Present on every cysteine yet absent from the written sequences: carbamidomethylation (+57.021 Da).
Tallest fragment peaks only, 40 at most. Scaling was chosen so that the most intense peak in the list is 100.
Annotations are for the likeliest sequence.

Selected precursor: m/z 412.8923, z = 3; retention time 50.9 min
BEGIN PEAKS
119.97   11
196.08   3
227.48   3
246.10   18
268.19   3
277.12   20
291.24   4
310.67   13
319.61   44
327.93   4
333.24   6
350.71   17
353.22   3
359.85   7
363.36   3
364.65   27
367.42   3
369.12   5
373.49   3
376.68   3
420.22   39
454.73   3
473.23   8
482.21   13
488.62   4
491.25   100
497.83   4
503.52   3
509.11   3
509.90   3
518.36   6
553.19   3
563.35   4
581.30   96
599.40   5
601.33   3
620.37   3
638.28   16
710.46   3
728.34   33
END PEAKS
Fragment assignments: 333.24 (y2 +WK) | 420.22 (y3 +S) | 491.25 (y4 +A) | 246.10 (y4^2+) | 638.28 (y5 +F) | 319.61 (y5^2+) | 369.12 (y6^2+ +V) | 497.83 (y8^2+ +KE) | 599.40 (b5) | 473.23 (y4-18) | 310.67 (y5-18^2+) | 353.22 (b3-18) | 482.21 (b4-18) | 581.30 (b5-18) | 119.97 (imm F)
Putative peptide: ELKEVFASWK (prob. 0.99)
Mods: none
Elemental formula: C59H89N13O16
Matched intensity: 70%
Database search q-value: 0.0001
Stretches of unproven order: E1-L2, K3-E4, W9-K10

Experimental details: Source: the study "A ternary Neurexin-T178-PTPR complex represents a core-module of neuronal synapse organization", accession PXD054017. Species listed for the study: Mus musculus and Rattus norvegicus. Peptides were produced with trypsin as the protease. The technique used to fragment the peptides was CID. Low-resolution MS/MS; allow 0.5 m/z on fragment masses.